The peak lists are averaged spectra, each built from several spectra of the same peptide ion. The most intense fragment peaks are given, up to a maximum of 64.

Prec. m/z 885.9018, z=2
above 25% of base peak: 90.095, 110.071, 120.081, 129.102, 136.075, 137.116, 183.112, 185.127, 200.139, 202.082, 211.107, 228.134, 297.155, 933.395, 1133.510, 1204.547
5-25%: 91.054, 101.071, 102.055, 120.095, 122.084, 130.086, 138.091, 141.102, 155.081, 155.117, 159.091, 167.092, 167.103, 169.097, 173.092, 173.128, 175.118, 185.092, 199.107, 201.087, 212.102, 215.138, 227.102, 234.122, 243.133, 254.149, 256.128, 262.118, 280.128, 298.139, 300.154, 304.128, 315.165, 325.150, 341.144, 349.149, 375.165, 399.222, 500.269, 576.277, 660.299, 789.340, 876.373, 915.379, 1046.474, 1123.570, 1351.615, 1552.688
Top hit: NLSN[Deamidated]FASLGSQ[Deamidated]C[Carbamidomethyl]TVDR
Posterior probability: 0.55
Could also be: other (0.45)
Marked peaks: Imm-F 120.081; y1 175.118; a2 200.139; b2-NH3 211.107; b2 228.134; b3-H2O 297.155; b3-NH3 298.139; b3 315.165

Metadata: Organism: Escherichia coli. Fragmentation was done with HCD.